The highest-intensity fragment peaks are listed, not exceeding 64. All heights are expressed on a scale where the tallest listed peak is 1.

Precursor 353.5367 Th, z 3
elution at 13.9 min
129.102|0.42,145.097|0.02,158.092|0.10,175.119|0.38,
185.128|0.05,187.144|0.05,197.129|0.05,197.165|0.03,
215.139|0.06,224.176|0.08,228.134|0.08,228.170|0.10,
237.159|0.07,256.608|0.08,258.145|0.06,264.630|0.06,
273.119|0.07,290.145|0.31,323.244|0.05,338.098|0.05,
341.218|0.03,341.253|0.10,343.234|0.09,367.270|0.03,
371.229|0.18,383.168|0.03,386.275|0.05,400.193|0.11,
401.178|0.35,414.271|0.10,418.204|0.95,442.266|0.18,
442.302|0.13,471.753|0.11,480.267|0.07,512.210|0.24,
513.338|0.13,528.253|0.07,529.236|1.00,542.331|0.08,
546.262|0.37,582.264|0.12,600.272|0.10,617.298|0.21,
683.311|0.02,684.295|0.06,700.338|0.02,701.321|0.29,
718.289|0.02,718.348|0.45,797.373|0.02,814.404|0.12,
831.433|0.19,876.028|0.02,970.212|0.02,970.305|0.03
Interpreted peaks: 529.236: y4-NH3, 418.204: y3, 718.348: y6, 175.119: y1, 546.262: y4, 401.178: y3-NH3, 290.145: y2, 701.321: y6-NH3, 617.298: y5, 831.433: y7, 513.338: b5, 442.302: b4, 814.404: y7-NH3, 400.193: y3-H2O, 471.753: y8-NH3++, 600.272: y5-NH3, 158.092: y1-NH3, 341.253: b3, 414.271: int. KITA, 228.170: b2, 343.234: int. KIT, 528.253: y4-H2O, 273.119: y2-NH3, 480.267: y8++, 264.630: y4-H2O++, 215.139: int. IT, 323.244: b3-H2O, 187.144: int. IT-CO, 197.129: int. IT-H2O, 700.338: y6-H2O
Match: VKITAQQDR
Match probability: 99%
Competing matches: n/a
PTMs: none; Chemical formula: C44H79N15O15; Calculated mass: 1057.5880 Da; Bonds covered: 8 of 8; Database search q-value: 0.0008; From protein: Actin (SS50377_15845, V6LIA4); Protein positions: 328-336; Protein's organism: Spironucleus salmonicida; Neutral mass: 1057.588 Da; Stretches of unproven order: none

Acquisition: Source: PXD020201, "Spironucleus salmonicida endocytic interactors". Sample species: Spironucleus salmonicida. Sample conditions: extract: native anti-HA co-immunoprecipitation eluate. The digest was prepared with trypsin. Instrument of acquisition: Orbitrap Fusion Lumos.